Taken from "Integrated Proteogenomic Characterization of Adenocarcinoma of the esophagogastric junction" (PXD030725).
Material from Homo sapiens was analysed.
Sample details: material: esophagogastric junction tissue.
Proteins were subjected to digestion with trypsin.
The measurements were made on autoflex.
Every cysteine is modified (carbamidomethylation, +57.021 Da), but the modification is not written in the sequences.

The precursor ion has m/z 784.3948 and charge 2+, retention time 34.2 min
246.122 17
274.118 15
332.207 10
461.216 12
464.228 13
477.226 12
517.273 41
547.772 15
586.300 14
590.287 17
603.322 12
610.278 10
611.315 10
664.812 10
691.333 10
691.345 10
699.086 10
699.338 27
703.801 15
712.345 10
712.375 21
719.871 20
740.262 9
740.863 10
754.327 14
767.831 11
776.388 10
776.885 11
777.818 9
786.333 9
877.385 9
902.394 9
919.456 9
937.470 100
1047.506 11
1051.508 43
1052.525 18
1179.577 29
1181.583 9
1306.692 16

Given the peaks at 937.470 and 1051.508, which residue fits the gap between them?
Gap 114.038: asparagine (N), residue mass 114.043.

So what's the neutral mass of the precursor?
Using (m/z − 1.00728) × 2, the mass is 1566.775 Da.

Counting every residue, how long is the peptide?
14 residues.

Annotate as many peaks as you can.
m/z 461.216: AFQN internal
m/z 517.273: b5
m/z 547.772: b10^2+
m/z 590.287: y10^2+
m/z 611.315: y5
m/z 699.338: y12^2+
m/z 712.375: y6
m/z 919.456: y8-H2O
m/z 937.470: y8
m/z 1051.508: y9
m/z 1179.577: y10
m/z 1306.692: b12

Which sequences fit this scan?
AVAFQNPQTHVIEN (0.99)

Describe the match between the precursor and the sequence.
With a calculated m/z of 784.3968, the error comes to -2.6 ppm.

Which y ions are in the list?
y5, y6, y8, y9, y10 and y12.

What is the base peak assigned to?
The ion y8 gives the peak at m/z 937.470; it corresponds to the last 8 residues (PQTHVIEN), charge 1+.

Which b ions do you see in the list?
b5, b10 and b12.